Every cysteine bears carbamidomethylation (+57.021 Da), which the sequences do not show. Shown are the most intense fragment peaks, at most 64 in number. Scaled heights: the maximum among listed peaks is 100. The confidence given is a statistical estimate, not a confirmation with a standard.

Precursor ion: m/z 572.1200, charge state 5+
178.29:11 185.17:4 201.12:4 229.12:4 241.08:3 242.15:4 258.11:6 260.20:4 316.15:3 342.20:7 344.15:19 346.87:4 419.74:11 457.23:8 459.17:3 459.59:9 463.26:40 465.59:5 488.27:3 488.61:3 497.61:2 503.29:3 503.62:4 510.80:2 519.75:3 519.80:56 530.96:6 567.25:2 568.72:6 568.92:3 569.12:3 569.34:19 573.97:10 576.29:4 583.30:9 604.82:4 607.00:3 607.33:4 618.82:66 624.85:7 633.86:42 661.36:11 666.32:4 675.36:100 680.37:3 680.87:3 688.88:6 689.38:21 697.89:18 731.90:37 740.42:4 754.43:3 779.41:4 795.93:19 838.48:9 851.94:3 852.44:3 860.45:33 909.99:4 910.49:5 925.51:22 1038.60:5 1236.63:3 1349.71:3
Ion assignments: internal IS 201.12, internal EV 229.12, y6³⁺ 242.15, internal QE 258.11, y2 260.20, internal EVI 342.20, y10³⁺ 346.87, y8²⁺ 419.74, y9²⁺ 463.26, y13³⁺ 465.59, b12³⁺ 488.27, b12³⁺ 13C 488.61, y14³⁺ 503.29, y14³⁺ 13C 503.62, y10-H2O²⁺ 510.80, y10²⁺ 519.80, b13³⁺ 530.96, prec-NH3⁵⁺ 568.72, prec-NH3⁵⁺ 13C 568.92, prec-NH3⁵⁺ 13C2 569.12, y11²⁺ 569.34, b14³⁺ 573.97, b9²⁺ 583.30, b15³⁺ 607.00, b15³⁺ 13C 607.33, b10²⁺ 618.82, y12-H2O²⁺ 624.85, y12²⁺ 633.86, b11²⁺ 675.36, y13-H2O²⁺ 688.88, y13-NH3²⁺ 689.38, y13²⁺ 697.89, b12²⁺ 731.90, y14²⁺ 754.43, b13²⁺ 795.93, y8 838.48, b14-NH3²⁺ 851.94, b14-NH3²⁺ 13C 852.44, b14²⁺ 860.45, b15²⁺ 909.99, b15²⁺ 13C 910.49, y9 925.51, y10 1038.60, b10 1236.63, b11 1349.71
Assignment: VVWHNRPFEAIIQEVISGGHDLVLK
Probability: 0.90
Intensity explained: 86%
Bonds covered: 11 of 24
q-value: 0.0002
Source protein: Universal stress protein E (uspE, P0AAC2)
Location: 90-114
Precursor neutral mass: 2855.564 Da
Order taken from the database: V1-E9, H20-V23, L24-K25

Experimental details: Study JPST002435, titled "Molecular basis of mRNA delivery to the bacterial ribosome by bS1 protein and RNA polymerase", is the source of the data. Biological source: Escherichia coli. Sample details: fraction: peptide SEC fraction 6. Protein cleavage by trypsin. Acquired on Orbitrap Fusion Lumos with HCD.